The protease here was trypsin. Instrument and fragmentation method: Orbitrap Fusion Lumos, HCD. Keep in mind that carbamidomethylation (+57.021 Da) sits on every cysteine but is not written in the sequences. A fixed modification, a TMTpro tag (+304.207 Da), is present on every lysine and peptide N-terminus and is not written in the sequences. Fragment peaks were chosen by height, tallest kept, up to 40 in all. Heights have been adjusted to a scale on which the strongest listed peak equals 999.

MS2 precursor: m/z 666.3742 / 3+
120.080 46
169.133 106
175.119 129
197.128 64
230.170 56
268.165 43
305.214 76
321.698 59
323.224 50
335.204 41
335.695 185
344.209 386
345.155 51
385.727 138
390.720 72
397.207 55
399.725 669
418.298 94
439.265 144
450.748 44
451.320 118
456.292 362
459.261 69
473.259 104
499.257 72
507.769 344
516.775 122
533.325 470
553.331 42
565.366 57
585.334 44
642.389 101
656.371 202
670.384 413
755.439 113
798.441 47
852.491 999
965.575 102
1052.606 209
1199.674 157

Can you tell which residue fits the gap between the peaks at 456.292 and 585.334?
The spacing of 129.042 matches glutamate (E), whose residue mass is 129.043.

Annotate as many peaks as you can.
{"852.491": "y8", "399.725": "b4^2", "533.325": "b2", "670.384": "b3", "456.292": "y4", "507.769": "b6-H2O^2", "1052.606": "y10", "656.371": "y6", "335.695": "b3^2", "1199.674": "y11", "439.265": "y4-NH3", "175.119": "y1", "516.775": "b6^2", "755.439": "y7", "169.133": "int. PV-CO", "473.259": "b5^2", "965.575": "y9", "642.389": "a3", "418.298": "b1", "305.214": "whole tag", "390.720": "b4-H2O^2", "197.128": "int. PV", "397.207": "int. PVAE", "798.441": "b4", "120.080": "immonium F", "585.334": "y5", "268.165": "int. PVA"}

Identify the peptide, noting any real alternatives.
1. LDHQFSLPVAEPALR (prob. 99%)